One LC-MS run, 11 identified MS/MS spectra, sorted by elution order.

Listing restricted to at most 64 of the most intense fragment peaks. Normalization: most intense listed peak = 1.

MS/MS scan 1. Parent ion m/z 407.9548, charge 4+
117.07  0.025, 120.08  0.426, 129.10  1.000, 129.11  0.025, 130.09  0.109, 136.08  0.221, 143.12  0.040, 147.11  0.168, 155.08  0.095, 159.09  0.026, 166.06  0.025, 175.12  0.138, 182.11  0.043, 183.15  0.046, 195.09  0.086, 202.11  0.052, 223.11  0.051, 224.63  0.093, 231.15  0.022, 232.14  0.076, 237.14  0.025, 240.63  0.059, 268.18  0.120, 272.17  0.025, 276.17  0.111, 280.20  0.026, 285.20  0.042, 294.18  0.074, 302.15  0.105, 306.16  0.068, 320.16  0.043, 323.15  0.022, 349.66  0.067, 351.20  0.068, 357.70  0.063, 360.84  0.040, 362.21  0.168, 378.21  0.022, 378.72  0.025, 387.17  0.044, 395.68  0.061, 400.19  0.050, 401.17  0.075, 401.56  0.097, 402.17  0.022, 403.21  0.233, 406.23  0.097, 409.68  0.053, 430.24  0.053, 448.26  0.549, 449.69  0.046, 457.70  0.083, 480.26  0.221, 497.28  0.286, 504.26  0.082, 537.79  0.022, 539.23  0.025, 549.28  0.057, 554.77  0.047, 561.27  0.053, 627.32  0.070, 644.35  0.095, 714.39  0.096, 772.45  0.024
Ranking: {"KGHDAGDHPPITPMR": "90%"}
Backbone bonds with an ion: 6 of 14; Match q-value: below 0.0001; Source protein: DNA topoisomerase (NEMVEDRAFT_v1g182679, A7RW77); Organism: Nematostella vectensis; Residues whose order the peaks leave open: K1-H8, P10-I11
Ions assigned:
129.11	immonium R
175.12	y1
202.11	y3++
306.16	y2
357.70	y6++
401.17	b8-NH3++
403.21	y3
406.23	y7++
409.68	b8++
449.69	b9-NH3++
504.26	y4
554.77	b11-NH3++
714.39	y6
Likely interfering peptide: KRPDFKPGFK, charge 3, m/z 407.24; its peaks: y1 147.11, b2 285.20, y2 294.18, y3 351.20, y4 448.26, b4 497.28, b5 644.35, b6 772.45

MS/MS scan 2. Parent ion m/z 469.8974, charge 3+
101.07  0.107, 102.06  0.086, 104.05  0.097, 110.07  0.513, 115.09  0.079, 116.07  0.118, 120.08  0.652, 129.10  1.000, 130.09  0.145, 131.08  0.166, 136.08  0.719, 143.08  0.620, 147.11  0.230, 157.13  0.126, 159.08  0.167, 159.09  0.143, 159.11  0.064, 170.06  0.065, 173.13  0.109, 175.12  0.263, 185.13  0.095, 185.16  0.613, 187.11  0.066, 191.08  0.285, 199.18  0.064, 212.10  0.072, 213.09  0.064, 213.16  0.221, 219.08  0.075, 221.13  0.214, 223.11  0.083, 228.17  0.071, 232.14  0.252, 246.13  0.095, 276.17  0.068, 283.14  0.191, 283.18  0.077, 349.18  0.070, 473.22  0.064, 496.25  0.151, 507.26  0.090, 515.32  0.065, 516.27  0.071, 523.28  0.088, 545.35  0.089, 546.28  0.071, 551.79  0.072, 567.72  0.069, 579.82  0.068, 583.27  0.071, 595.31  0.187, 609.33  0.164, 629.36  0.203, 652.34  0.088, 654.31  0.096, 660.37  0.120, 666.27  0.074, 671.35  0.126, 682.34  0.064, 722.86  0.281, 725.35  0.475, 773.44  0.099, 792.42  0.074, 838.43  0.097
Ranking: {"SMSAEELDLKER": "90%"}
Backbone bonds with an ion: 7 of 11; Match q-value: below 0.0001; Source protein: Large subunit GTPase 1 homolog (NEMVEDRAFT_v1g166699, A7S5J2); Organism: Nematostella vectensis; Residues whose order the peaks leave open: S1-M2, L9-E11
Ions assigned:
102.06	immonium E
104.05	immonium M
175.12	y1
191.08	a2
219.08	b2
507.26	y8-H2O++
516.27	y8++
545.35	y4
551.79	y9++
595.31	y10++
660.37	y5
773.44	y6

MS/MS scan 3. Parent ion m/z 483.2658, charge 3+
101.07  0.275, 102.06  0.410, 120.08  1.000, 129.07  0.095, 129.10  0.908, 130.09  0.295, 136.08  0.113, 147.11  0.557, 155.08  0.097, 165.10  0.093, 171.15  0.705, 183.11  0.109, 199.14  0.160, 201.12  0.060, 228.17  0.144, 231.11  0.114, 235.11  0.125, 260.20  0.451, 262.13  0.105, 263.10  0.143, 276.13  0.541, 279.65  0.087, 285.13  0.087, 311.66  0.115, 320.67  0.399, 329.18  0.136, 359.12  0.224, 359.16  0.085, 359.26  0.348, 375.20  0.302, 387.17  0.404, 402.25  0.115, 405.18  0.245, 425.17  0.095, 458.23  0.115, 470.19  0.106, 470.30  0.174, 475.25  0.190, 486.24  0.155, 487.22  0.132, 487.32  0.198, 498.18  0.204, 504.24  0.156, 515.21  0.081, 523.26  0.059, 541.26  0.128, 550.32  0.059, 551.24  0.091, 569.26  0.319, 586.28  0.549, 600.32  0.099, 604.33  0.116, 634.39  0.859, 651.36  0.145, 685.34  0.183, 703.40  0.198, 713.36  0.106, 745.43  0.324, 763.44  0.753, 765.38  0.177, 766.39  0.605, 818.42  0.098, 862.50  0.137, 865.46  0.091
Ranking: {"VKDDQVEFQVLK": "99%"}
Backbone bonds with an ion: 8 of 11; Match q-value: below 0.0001; Source protein: Orn/DAP/Arg decarboxylase 2 N-terminal domain-containing protein (NEMVEDRAFT_v1g237274, A7SHW6); Organism: Nematostella vectensis; Residues whose order the peaks leave open: V1-K2, D3-Q5
Ions assigned:
101.07	immonium Q
102.06	immonium E
120.08	immonium F
129.10	y1-H2O
130.09	y1-NH3
147.11	y1
228.17	b2
260.20	y2
276.13	int(FQ)
285.13	b5-NH3++
359.12	int(DDQ)
359.26	y3
375.20	int(FQV)
387.17	int(EFQ-H2O)
405.18	int(EFQ)
470.30	y4-NH3
487.22	int(KDDQ)
487.32	y4
504.24	int(QVEF)
569.26	b5-NH3
586.28	b5
634.39	y5
685.34	b6
745.43	y6-H2O
763.44	y6
862.50	y7

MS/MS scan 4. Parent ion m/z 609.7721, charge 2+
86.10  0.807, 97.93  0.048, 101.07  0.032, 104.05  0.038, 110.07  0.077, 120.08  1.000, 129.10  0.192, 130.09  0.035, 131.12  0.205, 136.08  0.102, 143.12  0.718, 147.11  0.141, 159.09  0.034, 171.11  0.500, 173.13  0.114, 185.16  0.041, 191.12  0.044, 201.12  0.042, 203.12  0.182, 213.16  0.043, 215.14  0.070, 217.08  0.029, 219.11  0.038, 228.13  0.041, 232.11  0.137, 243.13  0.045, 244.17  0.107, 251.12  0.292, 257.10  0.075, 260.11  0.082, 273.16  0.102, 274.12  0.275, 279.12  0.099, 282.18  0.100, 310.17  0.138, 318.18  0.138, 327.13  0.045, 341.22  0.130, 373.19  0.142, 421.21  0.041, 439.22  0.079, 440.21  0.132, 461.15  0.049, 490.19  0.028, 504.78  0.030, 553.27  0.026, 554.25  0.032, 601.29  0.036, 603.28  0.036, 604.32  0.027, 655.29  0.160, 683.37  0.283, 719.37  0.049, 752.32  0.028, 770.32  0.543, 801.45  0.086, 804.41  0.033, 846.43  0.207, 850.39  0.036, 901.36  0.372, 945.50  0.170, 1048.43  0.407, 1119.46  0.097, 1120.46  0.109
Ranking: {"VAFMDTDEYK": "99%"}
Backbone bonds with an ion: 9 of 9; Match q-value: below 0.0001; Source protein: Succinate dehydrogenase [ubiquinone] iron-sulfur subunit, mitochondrial (NEMVEDRAFT_v1g181975, A7RU24); Organism: Nematostella vectensis; Residues whose order the peaks leave open: none
Ions assigned:
104.05	immonium M
120.08	immonium F
129.10	y1-H2O
130.09	y1-NH3
136.08	immonium Y
143.12	a2
147.11	y1
171.11	b2
191.12	int(AF-CO)
217.08	int(DT)
219.11	int(AF)
251.12	int(FM-CO)
279.12	int(FM)
310.17	y2
318.18	b3
421.21	y3-H2O
439.22	y3
461.15	int(DTDE)
554.25	y4
655.29	y5
752.32	y6-H2O
770.32	y6
901.36	y7
1048.43	y8
1119.46	y9
1120.46	y9 13C

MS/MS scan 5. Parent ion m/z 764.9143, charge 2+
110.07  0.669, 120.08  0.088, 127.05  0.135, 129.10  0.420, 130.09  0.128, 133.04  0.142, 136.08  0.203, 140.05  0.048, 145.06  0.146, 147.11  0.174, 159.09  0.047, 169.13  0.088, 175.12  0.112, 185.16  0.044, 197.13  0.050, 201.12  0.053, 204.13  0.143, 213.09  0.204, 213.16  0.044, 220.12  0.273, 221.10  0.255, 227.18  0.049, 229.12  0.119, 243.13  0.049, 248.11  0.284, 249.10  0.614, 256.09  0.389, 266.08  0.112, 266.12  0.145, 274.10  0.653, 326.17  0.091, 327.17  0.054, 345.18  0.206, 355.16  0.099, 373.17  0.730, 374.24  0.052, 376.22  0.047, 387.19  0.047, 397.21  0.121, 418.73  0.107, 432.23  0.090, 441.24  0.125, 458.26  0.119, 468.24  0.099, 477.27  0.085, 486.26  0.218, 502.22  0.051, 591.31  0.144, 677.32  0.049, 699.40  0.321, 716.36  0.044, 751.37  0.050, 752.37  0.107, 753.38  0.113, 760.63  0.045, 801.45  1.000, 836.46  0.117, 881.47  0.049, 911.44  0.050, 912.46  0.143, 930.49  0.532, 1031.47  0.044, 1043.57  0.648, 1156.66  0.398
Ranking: {"GSEVIIEPINTGTAK": "99%"}
Backbone bonds with an ion: 10 of 14; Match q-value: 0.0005; Residues whose order the peaks leave open: G1-S2, P8-I9, G12-A14
Ions assigned:
127.05	b2-H2O
129.10	y1-H2O
130.09	y1-NH3
145.06	b2
147.11	y1
185.16	int(VI-CO)
201.12	y2-NH3
213.16	int(VI)
227.18	int(II)
229.12	int(EV)
243.13	int(IE)
256.09	b3-H2O
274.10	b3
345.18	a4
355.16	b4-H2O
373.17	b4
376.22	y4
458.26	a5
468.24	b5-H2O
477.27	y5
486.26	b5
591.31	y6
801.45	y8
930.49	y9
1043.57	y10
1156.66	y11

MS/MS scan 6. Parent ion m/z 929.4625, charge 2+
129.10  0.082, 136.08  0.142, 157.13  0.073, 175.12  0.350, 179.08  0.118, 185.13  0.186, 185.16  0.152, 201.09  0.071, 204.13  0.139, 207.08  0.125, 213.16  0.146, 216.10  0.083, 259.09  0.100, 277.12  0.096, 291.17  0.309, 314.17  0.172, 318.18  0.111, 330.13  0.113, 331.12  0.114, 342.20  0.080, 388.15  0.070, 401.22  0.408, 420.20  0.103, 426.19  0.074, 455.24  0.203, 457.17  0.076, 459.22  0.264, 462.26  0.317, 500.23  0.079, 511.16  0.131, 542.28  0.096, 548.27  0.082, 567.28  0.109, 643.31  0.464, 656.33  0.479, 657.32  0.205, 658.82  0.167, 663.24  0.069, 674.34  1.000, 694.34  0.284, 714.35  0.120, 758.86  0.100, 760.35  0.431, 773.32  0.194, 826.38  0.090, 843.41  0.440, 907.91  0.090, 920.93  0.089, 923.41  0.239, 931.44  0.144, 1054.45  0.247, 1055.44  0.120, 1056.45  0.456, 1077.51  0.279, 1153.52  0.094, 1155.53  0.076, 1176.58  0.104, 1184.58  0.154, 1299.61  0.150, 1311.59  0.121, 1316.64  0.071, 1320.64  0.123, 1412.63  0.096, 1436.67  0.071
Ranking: {"VIEEAPSPFVDPDMRR": "90%"}
Backbone bonds with an ion: 7 of 15; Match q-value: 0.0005; Source protein: Propionyl-CoA carboxylase alpha chain, mitochondrial (NEMVEDRAFT_v1g171935, A7SLP5); Organism: Nematostella vectensis; Residues whose order the peaks leave open: V1-I2, P6-D11, P12-D13, M14-R15
Ions assigned:
175.12	y1
185.16	a2
213.16	b2
330.13	int(EEA)
342.20	b3
459.22	int(PFVD)
462.26	y3
500.23	int(PDMR)
542.28	b5
643.31	int(PSPFVD)
656.33	y5-H2O
658.82	y11++
674.34	y5
694.34	y12++
758.86	y13++
1184.58	b11
1299.61	y11-NH3
1316.64	y11

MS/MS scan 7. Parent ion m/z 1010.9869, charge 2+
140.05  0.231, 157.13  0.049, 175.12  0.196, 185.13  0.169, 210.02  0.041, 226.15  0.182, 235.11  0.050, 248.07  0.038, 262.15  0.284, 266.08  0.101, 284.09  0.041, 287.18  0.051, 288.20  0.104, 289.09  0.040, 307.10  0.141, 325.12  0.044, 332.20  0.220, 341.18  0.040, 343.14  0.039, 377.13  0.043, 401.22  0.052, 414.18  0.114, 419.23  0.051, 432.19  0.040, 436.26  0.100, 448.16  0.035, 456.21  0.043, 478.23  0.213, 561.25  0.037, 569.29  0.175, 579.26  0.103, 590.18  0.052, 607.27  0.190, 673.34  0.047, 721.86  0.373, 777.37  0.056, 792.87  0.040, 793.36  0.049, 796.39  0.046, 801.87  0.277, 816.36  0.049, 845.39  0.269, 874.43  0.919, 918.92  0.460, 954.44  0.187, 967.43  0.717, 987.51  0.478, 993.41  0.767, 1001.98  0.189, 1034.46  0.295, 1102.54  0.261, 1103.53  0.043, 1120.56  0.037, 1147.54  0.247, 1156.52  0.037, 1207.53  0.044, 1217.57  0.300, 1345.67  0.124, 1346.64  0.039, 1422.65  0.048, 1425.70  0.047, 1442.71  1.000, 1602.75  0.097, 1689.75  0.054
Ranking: {"IAFSC(cam)PKDDLPGIESESR": "99%"}
Backbone bonds with an ion: 15 of 17; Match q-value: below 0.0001; Source protein: VOC domain-containing protein (NEMVEDRAFT_v1g179620, A7RM33); Organism: Nematostella vectensis; Residues whose order the peaks leave open: G12-I13, S15-E16
Ions assigned:
157.13	a2
175.12	y1
185.13	b2
226.15	int(PK)
235.11	int(FS)
248.07	int(SC(cam))
262.15	y2
332.20	b3
341.18	int(PKD)
401.22	b4-H2O
419.23	b4
456.21	int(PKDD)
478.23	y4
561.25	b5-H2O
569.29	int(PKDDL)
579.26	b5
607.27	y5
673.34	y12++
721.86	y13++
777.37	y7
792.87	y14-H2O++
793.36	y14-NH3++
801.87	y14++
845.39	y15++
874.43	y8
918.92	y16++
954.44	y17++
987.51	y9
1001.98	p-H2O++
1034.46	b9
1102.54	y10
1147.54	b10
1217.57	y11
1345.67	y12
1425.70	y13-NH3
1442.71	y13
1602.75	y14

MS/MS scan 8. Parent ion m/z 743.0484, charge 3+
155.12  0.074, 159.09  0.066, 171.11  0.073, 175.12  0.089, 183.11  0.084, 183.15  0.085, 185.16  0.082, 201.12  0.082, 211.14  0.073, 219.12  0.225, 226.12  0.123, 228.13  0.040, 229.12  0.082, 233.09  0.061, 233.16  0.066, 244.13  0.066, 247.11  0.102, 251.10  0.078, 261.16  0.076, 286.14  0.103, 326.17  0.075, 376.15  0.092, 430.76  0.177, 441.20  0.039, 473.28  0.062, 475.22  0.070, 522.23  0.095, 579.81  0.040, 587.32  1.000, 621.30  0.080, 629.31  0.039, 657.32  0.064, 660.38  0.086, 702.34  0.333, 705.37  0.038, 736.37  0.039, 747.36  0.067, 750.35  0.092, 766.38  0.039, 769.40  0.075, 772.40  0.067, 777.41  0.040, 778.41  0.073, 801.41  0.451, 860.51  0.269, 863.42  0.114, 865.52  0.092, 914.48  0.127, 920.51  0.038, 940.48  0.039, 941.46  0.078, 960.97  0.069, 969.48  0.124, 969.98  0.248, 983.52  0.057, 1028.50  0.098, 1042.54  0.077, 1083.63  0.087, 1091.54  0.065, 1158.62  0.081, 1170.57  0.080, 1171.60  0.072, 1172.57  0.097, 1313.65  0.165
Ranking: {"LGDPLDKSIDMGAIVDPSQQK": "90%"}
Backbone bonds with an ion: 7 of 20; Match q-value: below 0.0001; Source protein: Aldehyde dehydrogenase domain-containing protein (NEMVEDRAFT_v1g235302, A7SDD6); Organism: Nematostella vectensis; Residues whose order the peaks leave open: L1-G2, P4-M11, G12-A13, P17-K21
Ions assigned:
171.11	b2
286.14	b3
326.17	int(DPL)
441.20	int(PSQQ)
587.32	y5
657.32	b13++
702.34	y6
736.37	y14-NH3++
801.41	y7
914.48	y8
1042.54	y10
1313.65	b13

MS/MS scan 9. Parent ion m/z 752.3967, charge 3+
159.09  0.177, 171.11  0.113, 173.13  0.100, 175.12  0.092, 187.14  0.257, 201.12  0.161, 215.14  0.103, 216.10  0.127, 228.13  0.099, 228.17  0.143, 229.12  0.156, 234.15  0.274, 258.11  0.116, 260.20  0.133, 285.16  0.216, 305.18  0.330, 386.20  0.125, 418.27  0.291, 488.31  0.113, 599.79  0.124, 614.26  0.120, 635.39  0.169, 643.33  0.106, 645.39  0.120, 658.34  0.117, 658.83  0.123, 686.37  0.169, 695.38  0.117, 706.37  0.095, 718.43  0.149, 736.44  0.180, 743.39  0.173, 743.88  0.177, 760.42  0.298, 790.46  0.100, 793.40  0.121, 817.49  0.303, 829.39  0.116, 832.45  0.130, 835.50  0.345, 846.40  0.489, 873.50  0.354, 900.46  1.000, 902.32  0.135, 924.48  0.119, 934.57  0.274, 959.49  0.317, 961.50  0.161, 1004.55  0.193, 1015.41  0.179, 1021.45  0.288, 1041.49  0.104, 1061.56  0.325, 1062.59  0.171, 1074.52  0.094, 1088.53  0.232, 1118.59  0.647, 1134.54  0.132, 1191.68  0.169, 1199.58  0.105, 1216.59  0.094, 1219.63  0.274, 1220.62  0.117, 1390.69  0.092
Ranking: {"IDVKPLLENVLSSEKDDNAR": "90%"}
Backbone bonds with an ion: 5 of 19; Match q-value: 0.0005; Residues whose order the peaks leave open: I1-D2, V3-K4, P5-V10, S12-A19
Ions assigned:
175.12	y1
201.12	a2
229.12	b2
760.42	b14-H2O++
829.39	y7-H2O
900.46	y16++
1021.45	y9
1134.54	y10

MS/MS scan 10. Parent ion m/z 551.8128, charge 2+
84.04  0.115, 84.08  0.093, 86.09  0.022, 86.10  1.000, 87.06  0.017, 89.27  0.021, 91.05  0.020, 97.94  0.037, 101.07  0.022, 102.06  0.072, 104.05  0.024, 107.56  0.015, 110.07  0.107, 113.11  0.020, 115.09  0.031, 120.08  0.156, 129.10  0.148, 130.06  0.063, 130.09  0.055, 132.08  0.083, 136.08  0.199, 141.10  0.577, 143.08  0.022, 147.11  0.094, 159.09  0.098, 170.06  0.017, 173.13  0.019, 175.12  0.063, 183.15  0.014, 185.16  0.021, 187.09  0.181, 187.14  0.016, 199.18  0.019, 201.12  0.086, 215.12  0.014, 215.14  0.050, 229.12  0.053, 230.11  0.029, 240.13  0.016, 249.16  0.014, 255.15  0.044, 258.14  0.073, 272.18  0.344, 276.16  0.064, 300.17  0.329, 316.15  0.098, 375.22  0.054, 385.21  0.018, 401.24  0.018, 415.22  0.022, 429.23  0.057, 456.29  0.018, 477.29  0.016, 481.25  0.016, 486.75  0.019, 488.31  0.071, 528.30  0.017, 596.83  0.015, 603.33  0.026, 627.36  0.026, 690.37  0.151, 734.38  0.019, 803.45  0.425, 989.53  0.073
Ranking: {"LWLSDLVEK": "99%"}
Backbone bonds with an ion: 8 of 8; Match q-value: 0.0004; Source protein: Dehydrogenase E1 component domain-containing protein (NEMVEDRAFT_v1g145936, A7T4U0); Organism: Nematostella vectensis; Residues whose order the peaks leave open: none
Ions assigned:
84.04	immonium E-H2O
84.08	immonium K-NH3
86.10	immonium L/I
102.06	immonium E
129.10	y1-H2O
130.09	y1-NH3
147.11	y1
159.09	immonium W
173.13	int(LS-CO)
201.12	int(LS)
229.12	int(DL)
258.14	y2-H2O
272.18	a2
276.16	y2
300.17	b2
316.15	int(LSD)
375.22	y3
415.22	int(SDLV)
429.23	int(LSDL)
486.75	y8-NH3++
488.31	y4
603.33	y5
690.37	y6
803.45	y7
989.53	y8

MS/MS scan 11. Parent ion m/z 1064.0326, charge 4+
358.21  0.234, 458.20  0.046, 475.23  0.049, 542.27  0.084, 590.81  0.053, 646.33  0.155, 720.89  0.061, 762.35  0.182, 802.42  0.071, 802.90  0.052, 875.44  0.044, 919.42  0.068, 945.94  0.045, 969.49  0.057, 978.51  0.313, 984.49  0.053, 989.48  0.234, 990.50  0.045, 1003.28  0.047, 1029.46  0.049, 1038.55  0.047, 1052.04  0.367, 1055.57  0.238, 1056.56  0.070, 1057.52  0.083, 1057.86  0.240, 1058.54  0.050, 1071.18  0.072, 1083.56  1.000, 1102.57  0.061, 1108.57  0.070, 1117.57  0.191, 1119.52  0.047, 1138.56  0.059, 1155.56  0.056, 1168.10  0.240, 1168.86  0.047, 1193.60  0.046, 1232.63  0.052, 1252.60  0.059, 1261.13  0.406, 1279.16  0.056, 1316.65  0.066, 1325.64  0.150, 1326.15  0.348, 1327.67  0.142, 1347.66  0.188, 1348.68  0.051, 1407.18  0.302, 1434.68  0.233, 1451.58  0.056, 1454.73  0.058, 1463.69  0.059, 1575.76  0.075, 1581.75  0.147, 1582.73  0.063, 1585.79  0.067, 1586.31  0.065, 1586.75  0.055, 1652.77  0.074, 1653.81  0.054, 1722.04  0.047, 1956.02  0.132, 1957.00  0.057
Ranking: {"NFLRDPPSGVPFLYEGETMFPVALATLQKDENLEQMR": "90%"}
Backbone bonds with an ion: 17 of 36; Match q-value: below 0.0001; Source protein: BSD domain-containing protein (NEMVEDRAFT_v1g244186, A7SBU3); Organism: Nematostella vectensis; Residues whose order the peaks leave open: N1-D5, S8-G9, P21-L24, A25-D30, E31-Q35, M36-R37
Ions assigned:
358.21	int(PFL)
542.27	b10++
590.81	b11++
646.33	b5
720.89	b13++
802.42	b14++
919.42	y7
969.49	y17-H2O++
978.51	y17++
984.49	b9
1052.04	y18++
1055.57	a10
1057.52	y27+++
1057.86	y27+++ 13C
1083.56	b10
1108.57	y19-H2O++
1117.57	y19++
1138.56	y30+++
1168.10	y20++
1232.63	y21++
1252.60	y22-NH3++
1261.13	y22++
1316.65	b35+++
1325.64	y23++
1326.15	y23++ 13C
1327.67	b12
1407.18	y24++
1454.73	y25-H2O++
1575.76	y13
1585.79	y27++
1956.02	y17

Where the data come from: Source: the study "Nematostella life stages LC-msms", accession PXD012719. Sample species: Nematostella vectensis. The digesting enzyme was trypsin. Fragmentation was carried out by HCD, with Q Exactive as the instrument.